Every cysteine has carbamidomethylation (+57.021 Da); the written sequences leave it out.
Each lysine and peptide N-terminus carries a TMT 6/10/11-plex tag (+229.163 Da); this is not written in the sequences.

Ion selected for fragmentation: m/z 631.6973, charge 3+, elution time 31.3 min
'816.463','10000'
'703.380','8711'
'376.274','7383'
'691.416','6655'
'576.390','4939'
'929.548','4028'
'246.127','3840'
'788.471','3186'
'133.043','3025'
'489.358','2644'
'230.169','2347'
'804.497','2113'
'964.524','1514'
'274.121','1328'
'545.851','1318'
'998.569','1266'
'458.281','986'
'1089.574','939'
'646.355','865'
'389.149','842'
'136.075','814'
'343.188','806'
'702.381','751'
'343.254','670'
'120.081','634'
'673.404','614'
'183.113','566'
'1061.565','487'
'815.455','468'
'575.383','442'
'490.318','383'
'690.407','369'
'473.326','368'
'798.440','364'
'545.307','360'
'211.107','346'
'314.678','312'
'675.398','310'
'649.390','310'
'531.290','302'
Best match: LDSTGLICIDSLK [confident]
Mods: only the fixed ones; Precursor mass error: +0.3 ppm; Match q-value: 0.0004; Protein match: Fibrillin-2 (FBN2, A0A8V0YHR1); Position in protein: 756-768; Species: Gallus gallus; Observed mass: 1892.070 Da; Order taken from the database: none
Fragment ions:
- y1, 376.274
- y2, 489.358
- y3, 576.390
- y4, 691.416
- y5, 804.497
- y6, 964.524
- b1, 343.254
- b2, 458.281
- b3, 545.307
- b4, 646.355
- b5, 703.380
- b6, 816.463
- b7, 929.548
- b8, 1089.574
- y4-18, 673.404
- a6, 788.471
- internal IC-28, 246.127
- internal IC, 274.121
- internal CID, 389.149
- imm. C(cam), 133.043
- cleaved tag, 230.169

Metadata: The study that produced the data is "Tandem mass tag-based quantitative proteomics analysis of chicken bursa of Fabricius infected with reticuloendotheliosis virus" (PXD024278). organism=Gallus gallus. Recorded for this sample: strain: specific-pathogen-free chicken; material: bursa of Fabricius; fraction: 5. Proteolysis was carried out with trypsin. Data were collected with HCD fragmentation on Q Exactive Plus.